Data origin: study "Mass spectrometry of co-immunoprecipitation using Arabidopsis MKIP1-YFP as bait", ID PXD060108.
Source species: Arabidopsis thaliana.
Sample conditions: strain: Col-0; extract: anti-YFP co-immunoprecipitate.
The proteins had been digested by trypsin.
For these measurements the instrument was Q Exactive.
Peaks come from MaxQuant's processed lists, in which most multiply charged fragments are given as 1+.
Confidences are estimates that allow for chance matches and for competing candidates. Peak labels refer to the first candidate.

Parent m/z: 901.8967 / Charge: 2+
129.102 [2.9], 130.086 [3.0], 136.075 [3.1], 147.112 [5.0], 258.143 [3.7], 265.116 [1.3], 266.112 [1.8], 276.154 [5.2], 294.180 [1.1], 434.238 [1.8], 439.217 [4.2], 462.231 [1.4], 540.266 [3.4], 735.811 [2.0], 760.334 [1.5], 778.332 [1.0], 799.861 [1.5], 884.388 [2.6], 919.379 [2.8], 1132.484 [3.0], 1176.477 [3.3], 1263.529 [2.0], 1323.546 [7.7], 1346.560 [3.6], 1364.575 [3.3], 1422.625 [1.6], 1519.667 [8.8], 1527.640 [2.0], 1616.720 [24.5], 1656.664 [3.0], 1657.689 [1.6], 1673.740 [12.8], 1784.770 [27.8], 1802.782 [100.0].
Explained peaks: y1 at 147.112, y2 at 276.154, y3 at 439.217, y4 at 540.266, y9 at 1176.477, y10 at 1323.546, y11 at 1422.625, y12 at 1519.667, y12^2+ at 760.334, y13 at 1616.720, y14 at 1673.740, b7 at 778.332, b10 at 1132.484, b11 at 1263.529, b12 at 1364.575, b13 at 1527.640, b14 at 1656.664, y1-H2O at 129.102, y1-NH3 at 130.086, y2-H2O at 258.143, y13-H2O^2+ at 799.861, b3-H2O at 266.112, b5-H2O at 462.231, b12-H2O at 1346.560, p at 1802.782, int TY at 265.116, int PPV at 294.180, immonium Y at 136.075
Possible identities:
1. EGPPVFEQPEMTYEK and a sodium ion in place of a proton (+21.982 Da), position not fixed by the fragments 0.90
Measured neutral mass: 1801.779 Da